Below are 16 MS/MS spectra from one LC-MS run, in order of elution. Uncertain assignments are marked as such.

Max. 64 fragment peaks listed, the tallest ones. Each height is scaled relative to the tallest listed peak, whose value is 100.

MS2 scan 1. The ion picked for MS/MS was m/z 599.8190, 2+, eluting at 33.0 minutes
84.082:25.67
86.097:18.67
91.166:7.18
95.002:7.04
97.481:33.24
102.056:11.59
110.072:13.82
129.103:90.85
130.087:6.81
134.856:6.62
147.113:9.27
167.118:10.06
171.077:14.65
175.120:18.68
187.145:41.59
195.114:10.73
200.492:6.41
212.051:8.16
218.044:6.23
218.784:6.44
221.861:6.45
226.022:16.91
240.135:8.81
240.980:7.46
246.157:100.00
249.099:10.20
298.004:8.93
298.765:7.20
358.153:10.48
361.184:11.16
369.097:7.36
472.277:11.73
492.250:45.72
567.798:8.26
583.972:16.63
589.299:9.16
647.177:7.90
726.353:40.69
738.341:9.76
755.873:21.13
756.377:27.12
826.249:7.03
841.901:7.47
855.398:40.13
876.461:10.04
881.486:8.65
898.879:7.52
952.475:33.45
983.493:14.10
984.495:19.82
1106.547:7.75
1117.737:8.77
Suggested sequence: TIKEHLDDAR picked at isotope +1, probability 99%
Matched intensity: 50%
Bonds covered: 7 of 9
Ions assigned:
mz,ion
175.120,y1
246.157,y2
361.184,y3
589.299,y5
726.353,y6
855.398,y7
983.493,y8
492.250,y8++
472.277,b4
952.475,b8
187.145,a2
84.082,imm K-NH3
86.097,imm L/I
102.056,imm E
110.072,imm H
984.495,y8 iso1

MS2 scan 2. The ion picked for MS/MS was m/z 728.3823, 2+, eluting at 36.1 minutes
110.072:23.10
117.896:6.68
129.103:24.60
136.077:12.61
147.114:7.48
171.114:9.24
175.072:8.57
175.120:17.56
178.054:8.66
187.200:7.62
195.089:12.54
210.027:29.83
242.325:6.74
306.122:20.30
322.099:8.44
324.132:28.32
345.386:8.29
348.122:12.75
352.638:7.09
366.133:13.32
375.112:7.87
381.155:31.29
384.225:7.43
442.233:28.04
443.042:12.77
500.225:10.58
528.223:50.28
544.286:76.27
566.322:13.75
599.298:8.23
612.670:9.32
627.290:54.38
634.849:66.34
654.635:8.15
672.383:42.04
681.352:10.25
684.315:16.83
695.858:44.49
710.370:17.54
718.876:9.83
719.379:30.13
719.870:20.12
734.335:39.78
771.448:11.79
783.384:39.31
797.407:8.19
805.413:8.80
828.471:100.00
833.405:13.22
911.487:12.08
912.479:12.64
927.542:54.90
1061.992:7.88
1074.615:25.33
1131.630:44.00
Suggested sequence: GEHGFVGVKPGTNR picked at isotope +1, probability 99%
Matched intensity: 66%
Bonds covered: 9 of 13
Ions assigned:
mz,ion
175.120,y1
544.286,y5
672.383,y6
771.448,y7
828.471,y8
927.542,y9
1074.615,y10
1131.630,y11
566.322,y11++
634.849,y12++
324.132,b3
381.155,b4
528.223,b5
627.290,b6
684.315,b7
783.384,b8
911.487,b9
306.122,b3-H2O
500.225,a5
599.298,a6
718.876,prec-H2O++
195.089,internal HG
384.225,internal KPGT
110.072,imm H
719.379,prec-H2O++ iso1

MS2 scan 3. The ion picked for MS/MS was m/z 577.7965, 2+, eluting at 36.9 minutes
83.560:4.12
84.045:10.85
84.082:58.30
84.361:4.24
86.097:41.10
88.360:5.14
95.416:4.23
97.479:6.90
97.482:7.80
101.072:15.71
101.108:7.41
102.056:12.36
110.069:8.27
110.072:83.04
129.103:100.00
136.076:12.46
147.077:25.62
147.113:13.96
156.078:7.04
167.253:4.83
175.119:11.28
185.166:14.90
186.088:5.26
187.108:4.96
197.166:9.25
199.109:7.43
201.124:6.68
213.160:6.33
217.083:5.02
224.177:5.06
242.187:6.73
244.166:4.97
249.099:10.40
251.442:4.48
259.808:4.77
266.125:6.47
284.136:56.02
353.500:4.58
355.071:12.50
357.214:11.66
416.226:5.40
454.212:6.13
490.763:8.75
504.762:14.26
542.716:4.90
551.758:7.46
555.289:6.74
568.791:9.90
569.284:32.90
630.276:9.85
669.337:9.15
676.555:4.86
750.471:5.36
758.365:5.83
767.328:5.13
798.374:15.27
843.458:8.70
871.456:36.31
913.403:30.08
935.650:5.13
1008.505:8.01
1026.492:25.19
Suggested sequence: KLDESNALHQ, probability 99%
Matched intensity: 61%
Bonds covered: 7 of 9
Ions assigned:
mz,ion
147.077,y1
284.136,y2
669.337,y6
798.374,y7
913.403,y8
1026.492,y9
242.187,b2
357.214,b3
758.365,b7
871.456,b8
1008.505,b9
504.762,b9++
266.125,y2-H2O
224.177,b2-H2O
101.108,a1
843.458,a8
568.791,prec-H2O++
569.284,prec-NH3++
186.088,internal NA
217.083,internal ES
84.045,imm E-H2O
84.082,imm K-NH3
86.097,imm L/I
101.072,imm Q
102.056,imm E
110.072,imm H

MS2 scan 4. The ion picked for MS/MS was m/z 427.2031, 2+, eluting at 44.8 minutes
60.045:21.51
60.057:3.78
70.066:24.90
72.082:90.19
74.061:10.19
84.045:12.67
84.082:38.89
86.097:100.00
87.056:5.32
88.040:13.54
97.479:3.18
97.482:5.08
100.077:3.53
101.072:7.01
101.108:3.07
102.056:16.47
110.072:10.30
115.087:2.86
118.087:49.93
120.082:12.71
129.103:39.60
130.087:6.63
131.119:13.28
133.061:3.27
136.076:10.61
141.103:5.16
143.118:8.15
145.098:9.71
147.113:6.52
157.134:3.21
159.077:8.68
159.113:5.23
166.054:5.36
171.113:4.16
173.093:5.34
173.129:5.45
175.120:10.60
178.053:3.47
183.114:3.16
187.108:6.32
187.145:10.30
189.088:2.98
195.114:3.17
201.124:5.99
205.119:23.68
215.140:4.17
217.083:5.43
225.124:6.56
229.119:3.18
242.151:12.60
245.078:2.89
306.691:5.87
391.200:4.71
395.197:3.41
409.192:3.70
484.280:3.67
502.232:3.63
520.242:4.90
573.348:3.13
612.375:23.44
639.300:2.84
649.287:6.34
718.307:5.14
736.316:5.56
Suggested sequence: KFDEESV, probability 95%
Matched intensity: 43%
Bonds covered: 4 of 6
Ions assigned:
mz,ion
118.087,y1
205.119,y2
391.200,b3
520.242,b4
649.287,b5
736.316,b6
100.077,y1-H2O
187.108,y2-H2O
502.232,b4-H2O
718.307,b6-H2O
101.108,a1
60.045,imm S
72.082,imm V
84.045,imm E-H2O
84.082,imm K-NH3
88.040,imm D
102.056,imm E
120.082,imm F

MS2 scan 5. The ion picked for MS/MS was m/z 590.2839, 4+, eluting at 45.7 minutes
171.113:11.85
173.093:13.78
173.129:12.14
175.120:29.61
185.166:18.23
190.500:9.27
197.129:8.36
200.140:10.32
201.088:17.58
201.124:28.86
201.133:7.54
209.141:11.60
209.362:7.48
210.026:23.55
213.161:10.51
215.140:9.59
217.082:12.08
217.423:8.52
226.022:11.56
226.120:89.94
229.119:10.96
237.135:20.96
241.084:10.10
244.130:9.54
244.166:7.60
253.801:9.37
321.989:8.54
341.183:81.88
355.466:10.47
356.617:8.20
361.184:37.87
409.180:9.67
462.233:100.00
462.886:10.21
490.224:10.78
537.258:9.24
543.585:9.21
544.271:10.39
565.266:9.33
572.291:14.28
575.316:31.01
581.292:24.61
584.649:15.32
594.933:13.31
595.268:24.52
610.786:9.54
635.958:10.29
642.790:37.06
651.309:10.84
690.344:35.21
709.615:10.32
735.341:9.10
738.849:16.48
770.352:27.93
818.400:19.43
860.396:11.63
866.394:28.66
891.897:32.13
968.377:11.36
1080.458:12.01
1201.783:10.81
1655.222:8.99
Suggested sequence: HVETEEKHFM(+15.99)PSAQDLTADR picked at isotope +1, probability 90%
Matched intensity: 38%
Bonds covered: 10 of 19
Ions assigned:
mz,ion
175.120,y1
361.184,y3
462.233,y4
575.316,y5
690.344,y6
818.400,y7
610.786,y11++
237.135,b2
642.790,b10++
490.224,b12+++
770.352,b13++
891.897,b15++
594.933,b15+++
209.141,a2
595.268,b15+++ iso1

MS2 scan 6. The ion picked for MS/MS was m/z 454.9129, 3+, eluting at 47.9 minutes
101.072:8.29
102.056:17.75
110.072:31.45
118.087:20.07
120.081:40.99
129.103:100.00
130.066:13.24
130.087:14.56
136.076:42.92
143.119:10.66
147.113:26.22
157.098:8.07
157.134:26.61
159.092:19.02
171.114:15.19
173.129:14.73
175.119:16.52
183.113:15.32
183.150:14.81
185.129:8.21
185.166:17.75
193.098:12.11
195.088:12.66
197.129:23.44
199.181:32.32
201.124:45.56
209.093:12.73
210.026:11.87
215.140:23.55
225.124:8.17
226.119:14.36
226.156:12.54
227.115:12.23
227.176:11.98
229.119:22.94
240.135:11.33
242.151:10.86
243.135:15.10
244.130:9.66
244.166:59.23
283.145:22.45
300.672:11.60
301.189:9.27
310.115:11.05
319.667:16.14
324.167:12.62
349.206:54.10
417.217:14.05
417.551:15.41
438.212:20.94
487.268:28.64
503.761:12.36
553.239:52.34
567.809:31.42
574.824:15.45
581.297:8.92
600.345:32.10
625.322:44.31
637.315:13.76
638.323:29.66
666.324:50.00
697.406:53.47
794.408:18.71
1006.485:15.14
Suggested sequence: LDKDGHPLGWPK, probability 99%
Matched intensity: 46%
Bonds covered: 7 of 11
Ions assigned:
mz,ion
147.113,y1
244.166,y2
487.268,y4
697.406,y6
349.206,y6++
503.761,y9++
567.809,y10++
625.322,y11++
417.217,y11+++
229.119,b2
666.324,b6
129.103,y1-H2O
130.087,y1-NH3
226.156,y2-H2O
201.124,a2
310.115,internal DGH
438.212,internal KDGH
110.072,imm H
159.092,imm W
417.551,y11+++ iso1

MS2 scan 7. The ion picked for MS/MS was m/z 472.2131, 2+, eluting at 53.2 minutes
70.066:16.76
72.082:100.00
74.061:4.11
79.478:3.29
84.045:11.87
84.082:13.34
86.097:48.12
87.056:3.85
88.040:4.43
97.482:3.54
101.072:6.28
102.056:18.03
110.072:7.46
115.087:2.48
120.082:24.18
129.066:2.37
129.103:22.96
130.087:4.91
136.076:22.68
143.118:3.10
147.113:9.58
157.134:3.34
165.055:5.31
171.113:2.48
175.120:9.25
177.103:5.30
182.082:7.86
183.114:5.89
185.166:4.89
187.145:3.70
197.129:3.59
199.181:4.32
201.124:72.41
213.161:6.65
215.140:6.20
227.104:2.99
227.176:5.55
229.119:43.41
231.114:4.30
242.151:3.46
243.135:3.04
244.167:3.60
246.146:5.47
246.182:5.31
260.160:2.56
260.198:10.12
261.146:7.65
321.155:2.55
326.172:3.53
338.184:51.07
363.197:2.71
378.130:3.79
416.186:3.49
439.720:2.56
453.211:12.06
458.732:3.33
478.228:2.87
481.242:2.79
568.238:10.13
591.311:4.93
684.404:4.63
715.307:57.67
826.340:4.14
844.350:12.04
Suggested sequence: VEFDDYR, probability 99%
Matched intensity: 61%
Bonds covered: 6 of 6
Ions assigned:
mz,ion
175.120,y1
338.184,y2
453.211,y3
568.238,y4
715.307,y5
844.350,y6
229.119,b2
321.155,y2-NH3
826.340,y6-H2O
201.124,a2
378.130,internal FDD
72.082,imm V
84.045,imm E-H2O
88.040,imm D
102.056,imm E
120.082,imm F
136.076,imm Y

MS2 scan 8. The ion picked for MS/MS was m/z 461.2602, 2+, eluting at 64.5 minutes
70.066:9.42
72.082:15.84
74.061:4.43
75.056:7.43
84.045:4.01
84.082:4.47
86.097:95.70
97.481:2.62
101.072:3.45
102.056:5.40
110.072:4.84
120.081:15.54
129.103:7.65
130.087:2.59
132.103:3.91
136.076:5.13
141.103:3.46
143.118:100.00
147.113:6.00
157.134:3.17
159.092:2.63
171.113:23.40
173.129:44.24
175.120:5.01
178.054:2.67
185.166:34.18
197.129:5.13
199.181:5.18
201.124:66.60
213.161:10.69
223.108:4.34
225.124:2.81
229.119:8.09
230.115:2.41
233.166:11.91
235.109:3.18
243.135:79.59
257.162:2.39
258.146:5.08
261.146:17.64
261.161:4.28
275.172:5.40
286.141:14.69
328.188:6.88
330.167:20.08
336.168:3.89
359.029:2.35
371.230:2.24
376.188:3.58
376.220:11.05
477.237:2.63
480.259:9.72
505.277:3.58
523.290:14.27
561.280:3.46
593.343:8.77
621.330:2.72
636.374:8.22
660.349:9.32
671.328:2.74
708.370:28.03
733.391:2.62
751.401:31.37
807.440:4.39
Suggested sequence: GIDIFTQK, probability 90%
Matched intensity: 55%
Bonds covered: 6 of 7
Ions assigned:
mz,ion
147.113,y1
275.172,y2
376.220,y3
523.290,y4
636.374,y5
751.401,y6
171.113,b2
286.141,b3
129.103,y1-H2O
130.087,y1-NH3
257.162,y2-H2O
505.277,y4-H2O
733.391,y6-H2O
143.118,a2
258.146,a3
201.124,internal ID-CO
229.119,internal ID
230.115,internal TQ
233.166,internal IF-CO
261.161,internal IF
376.188,internal DIF
477.237,internal DIFT
74.061,imm T
84.045,imm Q-NH3
84.082,imm K-NH3
86.097,imm L/I
101.072,imm Q
120.081,imm F

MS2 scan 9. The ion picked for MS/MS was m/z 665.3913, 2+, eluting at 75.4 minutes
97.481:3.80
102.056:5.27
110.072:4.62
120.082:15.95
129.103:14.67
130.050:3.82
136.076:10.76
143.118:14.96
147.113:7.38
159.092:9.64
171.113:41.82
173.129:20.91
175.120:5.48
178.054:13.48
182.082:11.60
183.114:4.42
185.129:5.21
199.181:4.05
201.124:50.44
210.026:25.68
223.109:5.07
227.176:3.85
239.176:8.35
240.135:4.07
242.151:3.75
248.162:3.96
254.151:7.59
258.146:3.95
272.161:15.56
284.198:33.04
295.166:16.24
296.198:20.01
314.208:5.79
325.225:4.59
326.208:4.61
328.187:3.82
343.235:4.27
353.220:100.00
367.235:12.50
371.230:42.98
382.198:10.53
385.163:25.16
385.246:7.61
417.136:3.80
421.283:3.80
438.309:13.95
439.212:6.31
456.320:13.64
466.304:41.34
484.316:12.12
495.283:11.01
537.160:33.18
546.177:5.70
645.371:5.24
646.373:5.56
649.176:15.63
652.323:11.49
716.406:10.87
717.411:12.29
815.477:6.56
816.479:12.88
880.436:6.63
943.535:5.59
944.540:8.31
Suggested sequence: SIALQVAASLAQR picked at isotope +2, probability 90%
Matched intensity: 22%
Bonds covered: 7 of 12
Ions assigned:
mz,ion
175.120,y1
645.371,y6
716.406,y7
815.477,y8
943.535,y9
201.124,b2
272.161,b3
385.246,b4
183.114,b2-H2O
254.151,b3-H2O
367.235,b4-H2O
173.129,a2
646.373,y6 iso1
717.411,y7 iso1
816.479,y8 iso1
944.540,y9 iso1

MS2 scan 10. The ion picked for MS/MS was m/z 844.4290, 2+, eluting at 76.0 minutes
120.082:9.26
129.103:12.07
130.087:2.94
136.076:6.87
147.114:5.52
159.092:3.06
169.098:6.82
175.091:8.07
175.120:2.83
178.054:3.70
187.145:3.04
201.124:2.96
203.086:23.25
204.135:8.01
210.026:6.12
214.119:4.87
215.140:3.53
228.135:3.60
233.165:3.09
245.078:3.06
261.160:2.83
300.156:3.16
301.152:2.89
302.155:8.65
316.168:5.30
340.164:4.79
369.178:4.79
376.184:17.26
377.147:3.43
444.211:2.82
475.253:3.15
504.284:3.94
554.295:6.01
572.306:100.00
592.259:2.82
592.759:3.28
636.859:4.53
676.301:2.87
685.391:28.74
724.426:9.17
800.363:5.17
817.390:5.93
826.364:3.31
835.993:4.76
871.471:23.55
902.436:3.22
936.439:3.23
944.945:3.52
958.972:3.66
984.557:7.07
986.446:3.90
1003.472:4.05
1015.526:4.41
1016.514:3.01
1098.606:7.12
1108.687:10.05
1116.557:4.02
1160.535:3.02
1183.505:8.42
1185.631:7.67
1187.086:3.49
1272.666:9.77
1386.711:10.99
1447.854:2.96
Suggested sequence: MAVNSSNLWLPVGDGK, probability 99%
Matched intensity: 68%
Bonds covered: 13 of 15
Ions assigned:
mz,ion
147.114,y1
204.135,y2
376.184,y4
475.253,y5
572.306,y6
685.391,y7
871.471,y8
984.557,y9
1098.606,y10
1185.631,y11
1272.666,y12
1386.711,y13
203.086,b2
302.155,b3
817.390,b8
1003.472,b9
1116.557,b10
129.103,y1-H2O
130.087,y1-NH3
301.152,y3-H2O
554.295,y6-H2O
800.363,b8-NH3
986.446,b9-NH3
175.091,a2
214.119,internal VN
228.135,internal NL
369.178,internal PVGD
159.092,imm W

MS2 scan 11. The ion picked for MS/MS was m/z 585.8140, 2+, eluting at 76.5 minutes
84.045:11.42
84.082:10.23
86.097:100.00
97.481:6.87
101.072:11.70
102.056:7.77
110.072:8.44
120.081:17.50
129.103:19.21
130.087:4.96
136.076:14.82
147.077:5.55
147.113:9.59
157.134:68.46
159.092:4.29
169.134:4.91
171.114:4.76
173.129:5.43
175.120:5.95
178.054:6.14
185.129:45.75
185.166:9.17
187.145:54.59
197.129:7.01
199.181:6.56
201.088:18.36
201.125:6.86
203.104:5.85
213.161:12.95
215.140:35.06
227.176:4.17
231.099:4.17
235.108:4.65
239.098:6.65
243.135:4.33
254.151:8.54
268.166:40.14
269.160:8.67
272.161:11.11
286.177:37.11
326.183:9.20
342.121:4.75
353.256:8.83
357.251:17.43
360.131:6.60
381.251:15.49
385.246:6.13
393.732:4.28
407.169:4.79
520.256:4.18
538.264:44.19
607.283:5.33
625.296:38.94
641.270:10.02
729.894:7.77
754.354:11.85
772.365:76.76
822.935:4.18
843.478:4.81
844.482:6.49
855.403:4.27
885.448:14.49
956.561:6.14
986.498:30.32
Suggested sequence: AITIFSPDGHL, probability 99%
Matched intensity: 67%
Bonds covered: 7 of 10
Ions assigned:
mz,ion
269.160,y2
326.183,y3
538.264,y5
625.296,y6
772.365,y7
885.448,y8
986.498,y9
185.129,b2
286.177,b3
607.283,y6-H2O
754.354,y7-H2O
268.166,b3-H2O
381.251,b4-H2O
157.134,a2
187.145,internal IT-CO
197.129,internal IT-H2O
215.140,internal IT
235.108,internal FS
407.169,internal PDGH
86.097,imm L/I
110.072,imm H
120.081,imm F

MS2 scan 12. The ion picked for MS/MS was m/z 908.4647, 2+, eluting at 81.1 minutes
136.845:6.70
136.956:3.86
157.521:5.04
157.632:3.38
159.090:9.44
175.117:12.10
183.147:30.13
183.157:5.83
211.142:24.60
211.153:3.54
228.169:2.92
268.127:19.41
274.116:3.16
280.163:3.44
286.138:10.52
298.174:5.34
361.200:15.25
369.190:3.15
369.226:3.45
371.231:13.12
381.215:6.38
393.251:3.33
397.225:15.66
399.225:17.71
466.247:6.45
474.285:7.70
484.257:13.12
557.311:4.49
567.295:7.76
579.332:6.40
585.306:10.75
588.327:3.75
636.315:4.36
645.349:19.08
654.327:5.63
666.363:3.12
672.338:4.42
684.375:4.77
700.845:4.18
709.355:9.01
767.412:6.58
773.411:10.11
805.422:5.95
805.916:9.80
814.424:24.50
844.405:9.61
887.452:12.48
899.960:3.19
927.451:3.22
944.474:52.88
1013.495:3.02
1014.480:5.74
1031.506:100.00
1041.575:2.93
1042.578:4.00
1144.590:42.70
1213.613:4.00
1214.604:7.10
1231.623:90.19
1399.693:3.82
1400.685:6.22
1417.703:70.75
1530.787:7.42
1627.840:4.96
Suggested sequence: SAPIWNLSGNQGNLWR picked at isotope +3, probability 70% or SAPIWN(+0.98)LSGNQGNLWR picked at isotope +2, probability 20%
The 1 Da shift has two readings: isotope or deamidation.
Ions assigned (first sequence):
mz,ion
175.117,y1
361.200,y2
474.285,y3
588.327,y4
645.349,y5
773.411,y6
887.452,y7
944.474,y8
1031.506,y9
1144.590,y10
927.451,y8-NH3
1013.495,y9-H2O
1014.480,y9-NH3
397.225,internal PIW
159.090,imm W

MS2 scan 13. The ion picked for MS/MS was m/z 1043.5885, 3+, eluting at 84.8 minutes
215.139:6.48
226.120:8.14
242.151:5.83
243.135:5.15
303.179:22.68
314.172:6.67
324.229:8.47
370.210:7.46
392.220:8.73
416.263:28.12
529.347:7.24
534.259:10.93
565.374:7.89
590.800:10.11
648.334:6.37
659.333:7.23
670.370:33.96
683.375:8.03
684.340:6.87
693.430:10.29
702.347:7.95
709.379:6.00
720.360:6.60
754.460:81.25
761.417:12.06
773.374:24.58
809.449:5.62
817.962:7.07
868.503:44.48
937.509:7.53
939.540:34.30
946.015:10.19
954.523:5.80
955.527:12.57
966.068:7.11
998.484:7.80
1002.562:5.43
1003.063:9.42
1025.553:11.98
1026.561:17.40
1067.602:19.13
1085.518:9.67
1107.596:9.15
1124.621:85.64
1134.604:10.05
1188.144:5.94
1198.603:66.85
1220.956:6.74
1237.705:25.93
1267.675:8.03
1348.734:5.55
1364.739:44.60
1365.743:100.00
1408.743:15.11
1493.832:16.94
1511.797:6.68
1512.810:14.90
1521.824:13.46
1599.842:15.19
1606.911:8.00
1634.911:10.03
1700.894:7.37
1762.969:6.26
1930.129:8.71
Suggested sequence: RM(+15.99)VQQNPQSLPLLLQQLGQANPQLLQR picked at isotope +1, probability 90%
Matched intensity: 67%
Bonds covered: 19 of 26
Ions assigned:
mz,ion
303.179,y2
416.263,y3
529.347,y4
754.460,y6
868.503,y7
939.540,y8
1067.602,y9
1124.621,y10
1237.705,y11
1493.832,y13
1606.911,y14
1930.129,y17
659.333,b5
773.374,b6
998.484,b8
1085.518,b9
1198.603,b10
648.334,b11++
1408.743,b12
1521.824,b13
761.417,b13++
1634.911,b14
817.962,b14++
1762.969,b15
946.015,b16++
1002.562,b17++
1107.596,y10-NH3
1348.734,y12-NH3
709.379,b6-CH4SO
534.259,b9-H2O++
1134.604,b10-CH4SO
590.800,b10-H2O++
809.449,b14-NH3++
937.509,b16-NH3++
226.120,internal PQ
242.151,internal LQ
324.229,internal LPL
370.210,internal LQQ
565.374,internal PLLLQ
693.430,internal PLLLQQ
1003.063,b17++ iso1

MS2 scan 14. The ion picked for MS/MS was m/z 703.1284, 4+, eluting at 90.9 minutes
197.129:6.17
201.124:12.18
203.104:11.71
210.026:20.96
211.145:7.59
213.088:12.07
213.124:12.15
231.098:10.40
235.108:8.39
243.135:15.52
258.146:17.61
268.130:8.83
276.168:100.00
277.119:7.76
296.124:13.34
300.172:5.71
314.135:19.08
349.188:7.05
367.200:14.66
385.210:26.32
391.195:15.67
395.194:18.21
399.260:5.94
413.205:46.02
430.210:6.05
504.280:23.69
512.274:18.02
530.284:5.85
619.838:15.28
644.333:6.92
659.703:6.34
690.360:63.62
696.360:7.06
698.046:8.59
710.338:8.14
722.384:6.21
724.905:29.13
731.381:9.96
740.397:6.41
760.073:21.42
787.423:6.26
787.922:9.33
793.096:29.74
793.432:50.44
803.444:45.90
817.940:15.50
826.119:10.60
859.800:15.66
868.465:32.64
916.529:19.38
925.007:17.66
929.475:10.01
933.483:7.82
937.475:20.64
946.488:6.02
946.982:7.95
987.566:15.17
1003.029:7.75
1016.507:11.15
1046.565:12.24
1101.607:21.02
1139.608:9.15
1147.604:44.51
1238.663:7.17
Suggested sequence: ETTVVWDKITGEPLHNAIIWLDTR picked at isotope +2, probability 99%
Matched intensity: 71%
Bonds covered: 19 of 23
Ions assigned:
mz,ion
276.168,y2
391.195,y3
504.280,y4
690.360,y5
803.444,y6
916.529,y7
987.566,y8
1101.607,y9
1238.663,y10
619.838,y10++
724.905,y12++
817.940,y14++
868.465,y15++
925.007,y16++
659.703,y17+++
1046.565,y18++
698.046,y18+++
1139.608,y19++
760.073,y19+++
793.096,y20+++
826.119,y21+++
859.800,y22+++
231.098,b2
530.284,b5
946.488,b17++
1003.029,b18++
213.088,b2-H2O
314.135,b3-H2O
413.205,b4-H2O
512.274,b5-H2O
937.475,b17-H2O++
203.104,a2
201.124,internal TV
211.145,internal PL
300.172,internal IW
430.210,internal WDK
793.432,y20+++ iso1
946.982,b17++ iso1

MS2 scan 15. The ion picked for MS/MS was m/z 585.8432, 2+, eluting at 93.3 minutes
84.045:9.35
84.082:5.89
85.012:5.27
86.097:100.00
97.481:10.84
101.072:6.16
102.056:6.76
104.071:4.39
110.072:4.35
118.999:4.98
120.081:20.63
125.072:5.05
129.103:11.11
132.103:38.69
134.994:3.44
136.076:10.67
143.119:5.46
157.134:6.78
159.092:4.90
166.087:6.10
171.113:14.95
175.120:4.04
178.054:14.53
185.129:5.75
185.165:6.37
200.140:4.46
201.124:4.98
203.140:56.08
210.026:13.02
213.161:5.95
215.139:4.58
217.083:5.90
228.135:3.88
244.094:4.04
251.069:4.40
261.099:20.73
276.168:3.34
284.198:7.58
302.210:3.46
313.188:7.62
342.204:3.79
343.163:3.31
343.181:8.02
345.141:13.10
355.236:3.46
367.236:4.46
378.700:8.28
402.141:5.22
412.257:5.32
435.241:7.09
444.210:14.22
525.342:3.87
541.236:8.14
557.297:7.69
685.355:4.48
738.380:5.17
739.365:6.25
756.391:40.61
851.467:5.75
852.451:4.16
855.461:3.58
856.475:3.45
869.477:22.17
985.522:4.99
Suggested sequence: TDQVIQALVAL, probability 99%
Matched intensity: 64%
Bonds covered: 9 of 10
Ions assigned:
mz,ion
132.103,y1
203.140,y2
302.210,y3
217.083,b2
345.141,b3
444.210,b4
557.297,b5
685.355,b6
756.391,b7
869.477,b8
185.129,y2-H2O
284.198,y3-H2O
738.380,b7-H2O
739.365,b7-NH3
851.467,b8-H2O
852.451,b8-NH3
143.119,internal VA-CO
171.113,internal VA
185.165,internal VI-CO
200.140,internal QV-CO
213.161,internal VI
228.135,internal QV
244.094,internal DQ
313.188,internal IQA
343.163,internal DQV
355.236,internal ALVA
412.257,internal VIQA
84.045,imm Q-NH3
86.097,imm L/I
101.072,imm Q

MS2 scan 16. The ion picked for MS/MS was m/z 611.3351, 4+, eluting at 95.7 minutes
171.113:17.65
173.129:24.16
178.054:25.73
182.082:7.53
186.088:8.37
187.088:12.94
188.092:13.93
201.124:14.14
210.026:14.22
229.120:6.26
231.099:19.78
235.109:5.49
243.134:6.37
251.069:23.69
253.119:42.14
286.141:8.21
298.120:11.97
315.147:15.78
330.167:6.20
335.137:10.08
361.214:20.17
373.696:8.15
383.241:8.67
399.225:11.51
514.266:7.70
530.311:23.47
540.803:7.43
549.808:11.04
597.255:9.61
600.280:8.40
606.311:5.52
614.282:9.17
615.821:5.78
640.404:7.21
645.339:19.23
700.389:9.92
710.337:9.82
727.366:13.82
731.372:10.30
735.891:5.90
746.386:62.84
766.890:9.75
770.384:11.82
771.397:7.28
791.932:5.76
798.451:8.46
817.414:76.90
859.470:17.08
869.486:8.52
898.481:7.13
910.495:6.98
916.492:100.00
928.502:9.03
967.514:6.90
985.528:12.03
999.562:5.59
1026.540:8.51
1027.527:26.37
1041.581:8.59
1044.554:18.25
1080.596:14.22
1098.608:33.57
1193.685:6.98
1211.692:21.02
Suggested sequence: LGLDLKLEDTLWQGLTDFHVK picked at isotope +1, probability 99%
Matched intensity: 52%
Bonds covered: 12 of 20
Ions assigned:
mz,ion
383.241,y3
530.311,y4
645.339,y5
746.386,y6
373.696,y6++
859.470,y7
916.492,y8
1044.554,y9
615.821,y10++
171.113,b2
399.225,b4
640.404,b6
1098.608,b10
549.808,b10++
1211.692,b11
791.932,b14++
898.481,y8-H2O
1026.540,y9-H2O
1027.527,y9-NH3
514.266,y9-NH3++
771.397,y13-H2O++
1080.596,b10-H2O
540.803,b10-H2O++
1193.685,b11-H2O
186.088,internal QG
201.124,internal LD-CO
229.120,internal LD
243.134,internal LE
286.141,internal GLD
315.147,internal WQ
330.167,internal DTL

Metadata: Protein digestion was performed with trypsin. Data were collected with HCD fragmentation on Q Exactive.